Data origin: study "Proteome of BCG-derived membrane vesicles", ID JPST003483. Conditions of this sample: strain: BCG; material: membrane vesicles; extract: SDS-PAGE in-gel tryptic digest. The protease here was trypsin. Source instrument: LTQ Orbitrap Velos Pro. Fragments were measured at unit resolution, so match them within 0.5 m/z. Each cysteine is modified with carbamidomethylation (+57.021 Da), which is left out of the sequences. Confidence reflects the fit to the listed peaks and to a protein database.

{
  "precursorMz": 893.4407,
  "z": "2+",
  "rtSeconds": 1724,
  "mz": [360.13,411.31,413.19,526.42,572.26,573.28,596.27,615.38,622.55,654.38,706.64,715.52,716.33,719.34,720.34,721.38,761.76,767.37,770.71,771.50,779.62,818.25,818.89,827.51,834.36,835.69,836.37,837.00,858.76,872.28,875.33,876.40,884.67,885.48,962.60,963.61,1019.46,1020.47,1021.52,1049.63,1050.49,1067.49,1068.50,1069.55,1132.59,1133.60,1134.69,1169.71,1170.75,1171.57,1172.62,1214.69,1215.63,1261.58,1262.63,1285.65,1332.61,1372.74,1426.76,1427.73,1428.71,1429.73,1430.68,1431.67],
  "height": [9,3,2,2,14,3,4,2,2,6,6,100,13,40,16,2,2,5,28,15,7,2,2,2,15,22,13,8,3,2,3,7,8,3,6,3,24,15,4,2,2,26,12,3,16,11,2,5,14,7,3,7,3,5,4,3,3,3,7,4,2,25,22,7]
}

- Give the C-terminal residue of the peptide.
  Arginine, written R.

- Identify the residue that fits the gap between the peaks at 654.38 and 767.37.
  The peaks are 112.99 apart, matching leucine or isoleucine (L/I) with residue mass 113.08.

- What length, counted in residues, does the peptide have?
  Length: 16 residues.

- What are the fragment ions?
  360.13: y_3
572.26: y_5
573.28: y_5 isotope
654.38: b_6
715.52: y_13^2+
719.34: y_6
720.34: y_6 isotope
767.37: b_7
834.36: y_7
836.37: y_15^2+
962.60: y_8
963.61: y_8 isotope
1019.46: y_9
1020.47: y_9 isotope
1049.63: b_10-H2O
1067.49: b_10
1068.50: b_10 isotope
1132.59: y_10
1133.60: y_10 isotope
1214.69: b_11
1215.63: b_11 isotope
1261.58: y_11
1262.63: y_11 isotope
1332.61: y_12
1426.76: b_13
1427.73: b_13 isotope
1429.73: y_13
1430.68: y_13 isotope

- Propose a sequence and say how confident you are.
  1) DIQPAELGKDFPDNAR: 99%